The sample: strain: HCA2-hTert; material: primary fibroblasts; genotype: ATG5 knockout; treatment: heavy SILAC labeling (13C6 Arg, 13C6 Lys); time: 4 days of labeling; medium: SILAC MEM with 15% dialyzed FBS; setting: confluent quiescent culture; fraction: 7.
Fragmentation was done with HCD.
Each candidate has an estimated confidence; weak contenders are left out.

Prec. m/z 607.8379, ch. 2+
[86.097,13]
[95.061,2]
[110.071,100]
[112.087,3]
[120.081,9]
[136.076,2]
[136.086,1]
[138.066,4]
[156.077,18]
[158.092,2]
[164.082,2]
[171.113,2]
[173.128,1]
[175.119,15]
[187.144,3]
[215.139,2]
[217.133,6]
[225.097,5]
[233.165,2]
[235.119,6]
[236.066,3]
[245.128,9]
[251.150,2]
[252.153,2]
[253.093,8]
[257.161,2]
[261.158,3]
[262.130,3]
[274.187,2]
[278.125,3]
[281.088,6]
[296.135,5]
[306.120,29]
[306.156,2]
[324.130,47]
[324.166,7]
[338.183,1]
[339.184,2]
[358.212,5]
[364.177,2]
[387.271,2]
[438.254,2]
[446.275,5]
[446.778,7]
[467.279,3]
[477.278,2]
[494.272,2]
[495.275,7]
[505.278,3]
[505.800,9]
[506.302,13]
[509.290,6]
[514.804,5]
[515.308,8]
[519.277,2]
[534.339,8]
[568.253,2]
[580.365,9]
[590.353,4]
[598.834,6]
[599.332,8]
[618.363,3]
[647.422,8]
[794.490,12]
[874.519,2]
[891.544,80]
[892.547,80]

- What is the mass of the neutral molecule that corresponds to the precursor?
  That works out to 1213.661 Da: (m/z − 1.00728) × 2.

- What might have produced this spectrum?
  1) ADHPFIFLVR (confident)

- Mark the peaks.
  y1 at 175.119 | y2 at 274.187 | y3 at 387.271 | y4 at 534.339 | y5 at 647.422 | y6 at 794.490 | y7 at 891.544 | y7++ at 446.275 | y8++ at 514.804 | b3 at 324.130 | b5 at 568.253 | y1-NH3 at 158.092 | y2-NH3 at 257.161 | y7-NH3 at 874.519 | b3-H2O at 306.120 | a3 at 296.135 | precursor-H2O++ at 598.834 | int. PF-CO at 217.133 | int. DH-CO at 225.097 | int. FI-CO at 233.165 | int. HP at 235.119 | int. PF at 245.128 | int. DH at 253.093 | int. FI at 261.158 | int. PFI at 358.212 | int. PFIF at 505.278 | int. PFIFL at 618.363 | imm. L/I at 86.097 | imm. H at 110.071 | imm. R-NH3 at 112.087 | imm. F at 120.081 | precursor-H2O++ 13C at 599.332 | y7 13C at 892.547

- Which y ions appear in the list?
  y1, y2, y3, y4, y5, y6, y7 and y8.

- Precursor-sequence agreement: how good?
  The m/z calculates to 607.8377, so the error is +0.4 ppm.

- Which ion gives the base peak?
  The identity of the m/z 110.071 peak is imm. H: the immonium ion of histidine.

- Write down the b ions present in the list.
  b3 and b5.